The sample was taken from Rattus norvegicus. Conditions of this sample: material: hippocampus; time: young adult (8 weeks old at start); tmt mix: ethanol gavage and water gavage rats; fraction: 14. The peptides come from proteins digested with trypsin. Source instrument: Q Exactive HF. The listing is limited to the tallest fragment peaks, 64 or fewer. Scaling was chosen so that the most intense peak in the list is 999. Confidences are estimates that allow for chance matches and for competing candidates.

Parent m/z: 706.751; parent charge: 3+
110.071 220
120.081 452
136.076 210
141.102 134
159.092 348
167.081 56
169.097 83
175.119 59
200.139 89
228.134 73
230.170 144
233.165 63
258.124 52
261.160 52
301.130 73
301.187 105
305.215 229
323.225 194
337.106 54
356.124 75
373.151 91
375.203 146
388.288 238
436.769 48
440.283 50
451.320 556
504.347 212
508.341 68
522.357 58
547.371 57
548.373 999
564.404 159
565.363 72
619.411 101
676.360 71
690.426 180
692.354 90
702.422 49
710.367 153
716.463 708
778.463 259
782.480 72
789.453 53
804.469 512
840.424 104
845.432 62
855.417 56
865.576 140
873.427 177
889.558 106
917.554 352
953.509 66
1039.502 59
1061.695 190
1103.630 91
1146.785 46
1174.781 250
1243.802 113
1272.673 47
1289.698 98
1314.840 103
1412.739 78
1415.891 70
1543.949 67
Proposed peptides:
1. K(tmtpro)AWNIWADIPAPK(tmtpro): almost certain, 98%
Elemental formula: C89[13C]14H158N20[15N]4O23
Bonds covered: 10 of 12
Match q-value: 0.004
Source protein: Alpha-aminoadipic semialdehyde dehydrogenase (Aldh7a1, Q64057)
Residues: 97-109
Organism: Rattus norvegicus
Order not fixed by the main ion series: K1-A2, A7-D8
Fragment annotation:
110.071 220 ?
120.081 452 ?
136.076 210 ?
141.102 134 int. PA-CO
159.092 348 imm(W)
167.081 56 ?
169.097 83 int. PA
175.119 59 ?
200.139 89 int. NI-CO
228.134 73 int. NI
230.170 144 ?
233.165 63 ?
258.124 52 int. AW
261.160 52 ?
301.130 73 int. WN
301.187 105 ?
305.215 229 cleaved tag
323.225 194 ?
337.106 54 ?
356.124 75 ?
373.151 91 int. WAD
375.203 146 ?
388.288 238 ?
436.769 48 ?
440.283 50 ?
451.320 556 y1
504.347 212 b2
508.341 68 ?
522.357 58 ?
547.371 57 ?
548.373 999 y2
564.404 159 ?
565.363 72 ?
619.411 101 y3
676.360 71 ?
690.426 180 b3
692.354 90 ?
702.422 49 ?
710.367 153 ?
716.463 708 y4
778.463 259 ?
782.480 72 ?
789.453 53 ?
804.469 512 b4
840.424 104 ?
845.432 62 ?
855.417 56 ?
865.576 140 ?
873.427 177 ?
889.558 106 a5
917.554 352 b5
953.509 66 ?
1039.502 59 ?
1061.695 190 ?
1103.630 91 b6
1146.785 46 ?
1174.781 250 ?
1243.802 113 ?
1272.673 47 b8-NH3
1289.698 98 b8
1314.840 103 ?
1412.739 78 ?
1415.891 70 ?
1543.949 67 ?